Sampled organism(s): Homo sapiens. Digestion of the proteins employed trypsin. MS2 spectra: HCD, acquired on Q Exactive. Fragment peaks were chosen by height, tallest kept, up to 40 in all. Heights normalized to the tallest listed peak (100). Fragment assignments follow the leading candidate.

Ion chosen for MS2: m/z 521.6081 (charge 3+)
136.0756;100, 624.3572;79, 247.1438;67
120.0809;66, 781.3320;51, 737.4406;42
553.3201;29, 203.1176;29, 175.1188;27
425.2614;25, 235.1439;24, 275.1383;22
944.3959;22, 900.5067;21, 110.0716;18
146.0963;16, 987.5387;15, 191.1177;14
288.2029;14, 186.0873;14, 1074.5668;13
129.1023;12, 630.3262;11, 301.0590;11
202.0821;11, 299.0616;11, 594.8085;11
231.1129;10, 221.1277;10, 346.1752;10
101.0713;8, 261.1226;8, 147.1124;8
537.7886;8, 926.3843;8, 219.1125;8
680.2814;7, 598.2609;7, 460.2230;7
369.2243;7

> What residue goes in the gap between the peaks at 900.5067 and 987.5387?
Delta = 87.0320; match: serine (S) (residue mass 87.0320).

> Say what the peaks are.
175.1188 y(1) +R, 624.3572 y(5), 737.4406 y(6) +L, 369.2243 y(6)^2, 900.5067 y(7) +Y, 987.5387 y(8) +S, 219.1125 b(2) +AF, 191.1177 a(2), 202.0821 internal NS, 101.0713 immonium Q, 110.0716 immonium H, 120.0809 immonium F, 136.0756 immonium Y

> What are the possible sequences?
AFNSRSYLIAHQR
Certainty: probable

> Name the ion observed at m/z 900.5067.
m/z 900.5067 is labelled y(7), which refers to the last 7 residues (YLIAHQR), charge 1+.

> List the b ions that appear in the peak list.
b2.

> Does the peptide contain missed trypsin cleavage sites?
1, on the C-terminal side of R5.

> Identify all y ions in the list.
y1, y5, y6, y7 and y8.